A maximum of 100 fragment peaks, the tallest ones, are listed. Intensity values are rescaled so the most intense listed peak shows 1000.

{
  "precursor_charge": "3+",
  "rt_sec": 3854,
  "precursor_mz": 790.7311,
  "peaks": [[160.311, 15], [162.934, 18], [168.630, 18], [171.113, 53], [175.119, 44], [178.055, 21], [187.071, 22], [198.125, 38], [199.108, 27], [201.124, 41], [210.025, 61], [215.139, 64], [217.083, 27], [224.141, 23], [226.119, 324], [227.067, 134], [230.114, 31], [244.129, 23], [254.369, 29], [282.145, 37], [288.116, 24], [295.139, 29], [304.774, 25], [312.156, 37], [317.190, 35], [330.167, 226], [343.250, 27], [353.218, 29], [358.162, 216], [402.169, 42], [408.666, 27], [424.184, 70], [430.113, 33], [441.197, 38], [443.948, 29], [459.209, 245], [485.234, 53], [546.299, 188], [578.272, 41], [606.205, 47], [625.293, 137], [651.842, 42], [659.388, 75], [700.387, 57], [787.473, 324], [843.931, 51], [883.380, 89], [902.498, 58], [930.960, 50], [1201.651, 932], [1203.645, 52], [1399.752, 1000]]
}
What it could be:
* [Acetyl]-SDLTPQSEAPTPTTDKITQAAR 99%
Modified residues: acetylation on the N-terminus | Precursor mass error: +0.2 ppm | Explained intensity: 81% | Backbone bonds with an ion: 12 of 21 | Observed mass: 2369.171 Da | Residues whose order the peaks leave open: S1-L3, P5-Q6, S7-A9, P12-T14, T18-Q19
Peak identities:
* 171.11 = int. TP-CO
* 175.12 = y1
* 198.13 = int. PQ-CO
* 199.11 = int. TP
* 215.14 = int. LT
* 217.08 = a2
* 226.12 = int. PQ
* 227.07 = b2-H2O
* 230.11 = int. TQ
* 244.13 = int. DK
* 288.12 = int. SEA
* 317.19 = y3
* 330.17 = a3
* 358.16 = b3
* 441.20 = b4-H2O
* 459.21 = b4
* 546.30 = y5
* 651.84 = y12(2+)
* 659.39 = y6
* 700.39 = y13(2+)
* 787.47 = y7
* 843.93 = y16(2+)
* 883.38 = b8-NH3
* 902.50 = y8
* 1201.65 = y11
* 1399.75 = y13

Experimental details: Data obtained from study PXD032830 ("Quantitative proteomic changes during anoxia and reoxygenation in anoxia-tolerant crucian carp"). Sample details: organism: Carassius carassius. The proteins underwent trypsin digestion. Instrument: Q Exactive.